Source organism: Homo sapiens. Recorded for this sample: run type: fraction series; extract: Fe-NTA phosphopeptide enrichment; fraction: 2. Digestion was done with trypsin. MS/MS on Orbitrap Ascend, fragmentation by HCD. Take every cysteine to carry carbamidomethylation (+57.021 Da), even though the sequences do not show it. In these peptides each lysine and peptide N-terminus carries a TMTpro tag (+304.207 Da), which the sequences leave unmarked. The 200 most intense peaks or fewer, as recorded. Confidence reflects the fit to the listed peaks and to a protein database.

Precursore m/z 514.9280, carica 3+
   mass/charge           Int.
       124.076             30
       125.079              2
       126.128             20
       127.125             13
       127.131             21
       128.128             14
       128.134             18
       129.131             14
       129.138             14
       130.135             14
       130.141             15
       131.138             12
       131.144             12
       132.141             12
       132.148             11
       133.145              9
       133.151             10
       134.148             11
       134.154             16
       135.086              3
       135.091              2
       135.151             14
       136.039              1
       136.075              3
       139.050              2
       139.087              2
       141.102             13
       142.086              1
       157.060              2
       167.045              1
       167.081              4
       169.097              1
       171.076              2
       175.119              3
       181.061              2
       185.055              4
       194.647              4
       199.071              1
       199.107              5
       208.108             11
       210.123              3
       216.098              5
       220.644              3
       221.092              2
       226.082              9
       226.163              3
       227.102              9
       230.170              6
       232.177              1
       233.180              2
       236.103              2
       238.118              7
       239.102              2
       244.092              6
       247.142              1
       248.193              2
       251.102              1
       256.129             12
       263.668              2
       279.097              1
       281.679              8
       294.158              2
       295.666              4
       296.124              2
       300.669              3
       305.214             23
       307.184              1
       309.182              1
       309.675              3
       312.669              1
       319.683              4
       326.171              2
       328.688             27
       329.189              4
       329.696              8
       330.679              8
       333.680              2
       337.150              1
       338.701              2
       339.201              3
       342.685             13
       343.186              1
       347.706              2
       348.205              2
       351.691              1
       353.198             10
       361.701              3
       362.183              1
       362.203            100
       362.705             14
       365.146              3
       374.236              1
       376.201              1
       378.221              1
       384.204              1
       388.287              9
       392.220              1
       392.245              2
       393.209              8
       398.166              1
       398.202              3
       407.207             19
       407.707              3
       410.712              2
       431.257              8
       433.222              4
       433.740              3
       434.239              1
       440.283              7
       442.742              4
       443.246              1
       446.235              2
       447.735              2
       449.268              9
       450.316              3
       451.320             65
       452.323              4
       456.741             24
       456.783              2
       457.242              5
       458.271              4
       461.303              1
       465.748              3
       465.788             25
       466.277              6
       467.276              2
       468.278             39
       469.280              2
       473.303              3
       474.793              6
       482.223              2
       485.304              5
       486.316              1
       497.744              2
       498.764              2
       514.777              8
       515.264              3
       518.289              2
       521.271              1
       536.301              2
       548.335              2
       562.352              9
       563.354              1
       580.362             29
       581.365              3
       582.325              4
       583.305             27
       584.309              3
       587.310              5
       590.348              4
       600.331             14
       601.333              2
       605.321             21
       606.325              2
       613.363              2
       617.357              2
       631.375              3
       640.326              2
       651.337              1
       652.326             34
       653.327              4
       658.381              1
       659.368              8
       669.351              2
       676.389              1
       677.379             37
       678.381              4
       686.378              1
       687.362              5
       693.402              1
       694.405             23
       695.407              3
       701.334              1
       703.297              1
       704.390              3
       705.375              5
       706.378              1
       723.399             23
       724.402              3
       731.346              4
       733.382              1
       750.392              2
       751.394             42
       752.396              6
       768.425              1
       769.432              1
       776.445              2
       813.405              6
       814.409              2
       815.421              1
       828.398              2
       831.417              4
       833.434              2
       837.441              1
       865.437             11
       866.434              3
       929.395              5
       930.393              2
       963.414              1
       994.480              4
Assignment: YDS(+79.97)VNEK
Conf.: 0.99
Modifications: phosphorylation on S3
Precursor error: -0.1 ppm
Matched intensity: 47%
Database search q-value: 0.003
Measured neutral mass: 1541.762 Da
Stretches of unproven order: S3-V4
Labelled peaks: 126.128: reporter ion | 127.125: reporter ion | 127.131: reporter ion | 128.128: reporter ion | 128.134: reporter ion | 129.131: reporter ion | 129.138: reporter ion | 130.135: reporter ion | 130.141: reporter ion | 131.138: reporter ion | 131.144: reporter ion | 132.141: reporter ion | 132.148: reporter ion | 133.145: reporter ion | 133.151: reporter ion | 134.148: reporter ion | 134.154: reporter ion | 135.151: reporter ion | 136.075: Y immonium | 226.163: y1++ | 281.679: y2-H2O++ | 305.214: intact tag | 338.701: y3-H2O++ | 347.706: y3++ | 348.205: y3++ 13C | 440.283: a1 | 451.320: y1 | 452.323: y1 13C | 468.278: b1 | 469.280: b1 13C | 562.352: y2-H2O | 563.354: y2-H2O 13C | 580.362: y2 | 581.365: y2 13C | 583.305: b2 | 584.309: b2 13C | 652.326: b3-H3PO4 | 653.327: b3-H3PO4 13C | 676.389: y3-H2O | 677.379: y3-NH3 | 678.381: y3-NH3 13C | 694.405: y3 | 695.407: y3 13C | 751.394: b4-H3PO4 | 752.396: b4-H3PO4 13C | 776.445: y4-NH3 | 865.437: b5-H3PO4 | 866.434: b5-H3PO4 13C | 963.414: b5 | 994.480: b6-H3PO4